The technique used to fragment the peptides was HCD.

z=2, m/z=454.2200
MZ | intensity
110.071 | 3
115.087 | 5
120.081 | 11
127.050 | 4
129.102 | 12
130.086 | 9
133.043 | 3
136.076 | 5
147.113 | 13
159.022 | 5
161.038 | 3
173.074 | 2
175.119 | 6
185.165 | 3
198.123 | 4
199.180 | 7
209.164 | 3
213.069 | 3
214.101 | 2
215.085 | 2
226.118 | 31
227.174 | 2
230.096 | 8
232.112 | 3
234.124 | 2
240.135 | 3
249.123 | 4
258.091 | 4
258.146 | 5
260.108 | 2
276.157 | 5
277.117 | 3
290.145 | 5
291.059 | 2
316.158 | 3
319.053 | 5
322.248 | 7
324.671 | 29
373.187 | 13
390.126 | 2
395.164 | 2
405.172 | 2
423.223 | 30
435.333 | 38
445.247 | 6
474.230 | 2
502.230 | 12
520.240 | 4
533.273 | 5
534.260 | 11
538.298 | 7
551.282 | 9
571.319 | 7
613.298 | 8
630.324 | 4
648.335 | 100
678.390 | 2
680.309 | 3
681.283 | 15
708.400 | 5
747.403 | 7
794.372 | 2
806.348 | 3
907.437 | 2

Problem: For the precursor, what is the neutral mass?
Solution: Subtract 1.00728 from the m/z and multiply the result by 2: 906.425 Da.

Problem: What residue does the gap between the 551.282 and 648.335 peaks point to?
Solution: gap=97.053; residue=proline (P); residue mass=97.053

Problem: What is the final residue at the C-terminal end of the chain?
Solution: Lysine [K].

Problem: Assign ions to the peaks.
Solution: 120.081 immonium F, 129.102 y1-H2O, 130.086 y1-NH3, 133.043 a1, 147.113 y1, 198.123 int PQ-CO, 226.118 int PQ, 232.112 a2, 249.123 int FE-CO, 258.146 y2-H2O, 260.108 b2, 276.157 y2, 277.117 int FE, 316.158 y5-NH3++, 324.671 y5++, 373.187 int PQF, 423.223 y3, 502.230 int PQFE, 533.273 y4-H2O, 534.260 y4-NH3, 551.282 y4, 630.324 y5-H2O, 648.335 y5, 747.403 y6, 907.437 prec

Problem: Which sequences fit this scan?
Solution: C(+57.02)VPQFEK, probability 0.99

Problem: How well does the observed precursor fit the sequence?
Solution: The calculated value is m/z 454.2207, and the resulting error is -1.6 ppm.

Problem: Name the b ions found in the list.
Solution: b2.